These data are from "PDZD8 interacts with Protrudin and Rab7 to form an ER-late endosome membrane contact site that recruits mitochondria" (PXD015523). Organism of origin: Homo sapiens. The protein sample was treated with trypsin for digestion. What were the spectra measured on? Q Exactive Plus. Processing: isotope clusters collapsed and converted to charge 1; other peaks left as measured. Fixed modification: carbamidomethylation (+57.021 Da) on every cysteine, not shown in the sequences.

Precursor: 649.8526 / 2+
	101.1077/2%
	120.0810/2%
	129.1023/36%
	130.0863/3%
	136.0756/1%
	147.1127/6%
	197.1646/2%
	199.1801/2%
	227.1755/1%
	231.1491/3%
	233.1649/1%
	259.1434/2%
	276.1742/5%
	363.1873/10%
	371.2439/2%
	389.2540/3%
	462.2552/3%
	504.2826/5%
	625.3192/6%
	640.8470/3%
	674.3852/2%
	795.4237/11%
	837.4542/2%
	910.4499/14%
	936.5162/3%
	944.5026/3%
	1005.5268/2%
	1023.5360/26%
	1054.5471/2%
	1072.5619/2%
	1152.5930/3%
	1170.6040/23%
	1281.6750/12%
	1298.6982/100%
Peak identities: 101.1077: a1, 120.0810: immonium F, 129.1023: y1-H2O, 130.0863: y1-NH3, 136.0756: immonium Y, 147.1127: y1, 259.1434: b2-NH3, 276.1742: b2, 363.1873: y3, 371.2439: b3-H2O, 389.2540: b3, 462.2552: y4, 504.2826: b4, 625.3192: y5, 640.8470: precursor-H2O 2+, 674.3852: b6, 795.4237: y7, 837.4542: b7, 910.4499: y8, 936.5162: b8, 1152.5930: b10, 1170.6040: y10, 1298.6982: precursor
Matches:
* KFLDGIYVSEK	0.99
Modifications: none
Molecular formula: C61H95N13O18
Error: -0.9 ppm
Bond coverage: 8 of 10
Measured neutral mass: 1297.691 Da